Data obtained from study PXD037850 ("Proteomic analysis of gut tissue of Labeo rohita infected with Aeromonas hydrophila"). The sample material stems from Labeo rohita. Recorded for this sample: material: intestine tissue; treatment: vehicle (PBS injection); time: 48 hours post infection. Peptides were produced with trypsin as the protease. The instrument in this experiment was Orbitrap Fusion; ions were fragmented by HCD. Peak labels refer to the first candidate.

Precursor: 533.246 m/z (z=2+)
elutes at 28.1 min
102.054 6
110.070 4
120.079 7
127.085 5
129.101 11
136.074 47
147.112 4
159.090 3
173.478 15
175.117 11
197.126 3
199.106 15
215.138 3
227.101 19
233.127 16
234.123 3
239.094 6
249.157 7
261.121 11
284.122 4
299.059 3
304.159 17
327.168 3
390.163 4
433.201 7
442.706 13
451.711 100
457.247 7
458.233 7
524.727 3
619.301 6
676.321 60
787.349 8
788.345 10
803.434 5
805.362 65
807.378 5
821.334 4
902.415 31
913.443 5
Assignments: y1 +R 175.117; y2 +E 304.159; y3 +E 433.201; y5 +SV 619.301; y6 +G 676.321; y7 +E 805.362; y8 +P 902.415; y8 2+ 451.711; b2 +YP 261.121; b3 +E 390.163; y7-H2O 787.349; y8-H2O 2+ 442.706; a2 233.127; parent-NH3 2+ 524.727; int PE-CO 199.106; int PE 227.101; int PEG 284.122; E immonium 102.054; Y immonium 136.074
Putative IDs:
1. YPEGSVEER, probability 99%
Modified residues: none
Formula: C45H68N12O18
Intensity explained: 78%
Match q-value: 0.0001
Precursor neutral mass: 1064.477 Da
Stretches of unproven order: S5-V6